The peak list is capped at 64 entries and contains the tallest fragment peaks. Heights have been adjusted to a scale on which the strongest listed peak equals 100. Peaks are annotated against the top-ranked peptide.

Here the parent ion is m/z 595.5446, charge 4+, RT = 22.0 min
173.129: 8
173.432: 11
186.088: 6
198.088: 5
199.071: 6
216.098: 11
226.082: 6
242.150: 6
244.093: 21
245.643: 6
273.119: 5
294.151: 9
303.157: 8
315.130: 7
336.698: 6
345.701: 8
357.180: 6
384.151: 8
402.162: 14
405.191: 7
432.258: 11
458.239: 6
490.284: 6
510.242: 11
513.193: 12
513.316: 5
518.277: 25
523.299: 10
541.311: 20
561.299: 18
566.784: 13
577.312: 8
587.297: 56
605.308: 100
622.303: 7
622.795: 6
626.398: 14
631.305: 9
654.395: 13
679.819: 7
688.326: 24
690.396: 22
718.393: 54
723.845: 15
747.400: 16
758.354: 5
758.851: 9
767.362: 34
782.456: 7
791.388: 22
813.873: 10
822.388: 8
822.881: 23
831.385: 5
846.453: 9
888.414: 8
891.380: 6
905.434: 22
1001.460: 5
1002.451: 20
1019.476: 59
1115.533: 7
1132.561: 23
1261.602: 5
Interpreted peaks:
* 432.258 = y3+
* 561.299 = y4+
* 791.388 = y6+
* 905.434 = y7+
* 1019.476 = y8+
* 510.242 = y8++
* 1132.561 = y9+
* 566.784 = y9++
* 1261.602 = y10+
* 631.305 = y10++
* 688.326 = y11++
* 723.845 = y12++
* 767.362 = y13++
* 831.385 = y14++
* 405.191 = b3+
* 518.277 = b4+
* 605.308 = b5+
* 303.157 = b5++
* 718.393 = b6+
* 846.453 = b7+
* 888.414 = y7-NH3+
* 1001.460 = y8-H2O+
* 1002.451 = y8-NH3+
* 1115.533 = y9-NH3+
* 622.303 = y10-H2O++
* 622.795 = y10-NH3++
* 679.819 = y11-NH3++
* 758.354 = y13-H2O++
* 758.851 = y13-NH3++
* 822.388 = y14-H2O++
* 822.881 = y14-NH3++
* 541.311 = b5-CH4SO+
* 587.297 = b5-H2O+
* 294.151 = b5-H2O++
* 654.395 = b6-CH4SO+
* 782.456 = b7-CH4SO+
* 458.239 = b8-H2O++
* 490.284 = a4+
* 577.312 = a5+
* 690.396 = a6+
* 186.088 = internal AN
* 198.088 = internal QS-H2O
* 216.098 = internal QS
* 226.082 = internal NE-H2O
* 242.150 = internal LQ
* 244.093 = internal NE
* 273.119 = internal SAN
* 315.130 = internal ANE
* 357.180 = internal NEI
* 402.162 = internal SANE
First choice: M[Oxidation]RTLSLQSANEINNTEEREK
How sure: near certain, 99%
Also possible: none
Mods: oxidation on M1; Calculated mass: 2378.1496 Da; Source protein: Flagellin (fliC, Q18CX7); Residues: 90-109; Observed mass: 2378.149 Da

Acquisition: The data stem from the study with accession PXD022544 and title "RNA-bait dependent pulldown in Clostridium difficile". Taxon: Clostridioides difficile 630. RNA-binding proteins of Clostridium difficile strain 630 were captured from cell lysate with biotinylated bait RNAs on streptavidin beads and identified by mass spectrometry. Bait RNAs coupled to adaptor-biotin streptavidin Dynabeads M-270; lysate applied, washed, eluted with LDS sample buffer; LC-MS/MS on Orbitrap Fusion. The digestion used trypsin. The spectra come from Orbitrap Fusion, and fragmentation was by HCD.